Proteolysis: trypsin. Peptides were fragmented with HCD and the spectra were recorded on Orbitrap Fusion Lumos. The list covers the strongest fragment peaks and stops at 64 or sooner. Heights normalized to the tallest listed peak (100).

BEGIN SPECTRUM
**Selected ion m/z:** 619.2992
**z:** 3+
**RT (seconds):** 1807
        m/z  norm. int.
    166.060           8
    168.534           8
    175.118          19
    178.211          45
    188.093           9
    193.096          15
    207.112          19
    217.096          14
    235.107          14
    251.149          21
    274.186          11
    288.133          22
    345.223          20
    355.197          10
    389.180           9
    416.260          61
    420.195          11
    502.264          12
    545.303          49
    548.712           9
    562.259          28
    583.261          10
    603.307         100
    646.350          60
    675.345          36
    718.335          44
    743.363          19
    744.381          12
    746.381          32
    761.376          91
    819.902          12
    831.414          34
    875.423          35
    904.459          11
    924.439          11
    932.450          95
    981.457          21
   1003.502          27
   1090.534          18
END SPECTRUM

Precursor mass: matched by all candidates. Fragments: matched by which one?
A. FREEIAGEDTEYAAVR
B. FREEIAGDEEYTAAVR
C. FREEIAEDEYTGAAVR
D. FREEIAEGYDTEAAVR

Candidate D.

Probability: 99%
Identified fragments: 932.450 (b8), 761.376 (y7), 416.260 (y4), 646.350 (y6), 545.303 (y5), 675.345 (b5), 875.423 (b7), 746.381 (b6), 562.259 (b4), 981.457 (y9), 345.223 (y3), 743.363 (y7-18), 175.118 (y1), 924.439 (y8), 274.186 (y2)